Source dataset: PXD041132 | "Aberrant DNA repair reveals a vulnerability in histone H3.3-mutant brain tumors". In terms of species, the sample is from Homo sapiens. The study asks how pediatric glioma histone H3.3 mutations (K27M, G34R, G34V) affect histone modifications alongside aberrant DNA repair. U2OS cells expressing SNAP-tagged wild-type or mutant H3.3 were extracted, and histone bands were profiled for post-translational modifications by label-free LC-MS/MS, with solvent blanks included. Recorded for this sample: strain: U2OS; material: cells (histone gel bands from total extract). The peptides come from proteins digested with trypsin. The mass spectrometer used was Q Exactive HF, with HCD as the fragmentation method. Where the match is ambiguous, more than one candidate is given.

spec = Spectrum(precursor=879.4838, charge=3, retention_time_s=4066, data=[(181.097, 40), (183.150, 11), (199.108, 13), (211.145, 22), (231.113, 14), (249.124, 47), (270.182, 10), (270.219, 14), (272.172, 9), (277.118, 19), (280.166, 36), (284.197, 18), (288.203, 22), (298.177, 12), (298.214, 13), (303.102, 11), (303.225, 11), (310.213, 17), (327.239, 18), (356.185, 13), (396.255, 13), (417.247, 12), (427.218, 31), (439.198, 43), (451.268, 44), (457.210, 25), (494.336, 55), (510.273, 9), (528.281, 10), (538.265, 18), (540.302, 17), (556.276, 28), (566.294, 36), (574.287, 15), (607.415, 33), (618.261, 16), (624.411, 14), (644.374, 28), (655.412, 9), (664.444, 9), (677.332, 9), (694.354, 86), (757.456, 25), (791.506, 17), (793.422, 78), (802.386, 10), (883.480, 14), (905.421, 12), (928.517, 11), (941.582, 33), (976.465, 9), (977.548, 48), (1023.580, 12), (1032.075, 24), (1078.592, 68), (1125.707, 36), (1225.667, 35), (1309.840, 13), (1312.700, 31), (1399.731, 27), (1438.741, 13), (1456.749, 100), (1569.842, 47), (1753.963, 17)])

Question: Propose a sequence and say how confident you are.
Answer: EFPTVPLVK(prop)LGSSFTK(prop)VQDYLR 0.90

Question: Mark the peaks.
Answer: y12 = 1456.749, y5 = 694.354, y6 = 793.422, y8 = 1078.592, internal PLVK(prop) = 494.336, y7 = 977.548, a2 = 249.124, y13 = 1569.842, y3 = 451.268, internal PT-H2O = 181.097, internal PTV-H2O = 280.166, y4 = 566.294, y9 = 1225.667, internal PLVK(prop)L = 607.415, y10 = 1312.700, b5-H2O = 556.276, y11 = 1399.731, b4-H2O = 457.210, y17^2 = 1032.075, y2 = 288.203, internal PL = 211.145, b2 = 277.118, internal VK(prop) = 284.197, internal VPL = 310.213, y14 = 1753.963, b5 = 574.287, internal K(prop)L-CO = 270.219, b8 = 883.480, y12-H2O = 1438.741, internal K(prop)L = 298.214, internal PT = 199.108, internal PTV = 298.177, y17-NH3^2 = 1023.580, internal PL-CO = 183.150, y5-NH3 = 677.332, internal PLVK(prop)LG = 664.444

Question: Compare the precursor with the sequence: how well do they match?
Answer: The computed m/z is 879.4827; the error is therefore +1.3 ppm.

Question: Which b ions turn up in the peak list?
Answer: b2, b5 and b8.

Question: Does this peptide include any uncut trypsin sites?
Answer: None were missed.

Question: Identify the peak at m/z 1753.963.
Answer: Ion: y14. m/z: 1753.963. Corresponds to the last 14 residues (KLGSSFTKVQDYLR), charge 1+.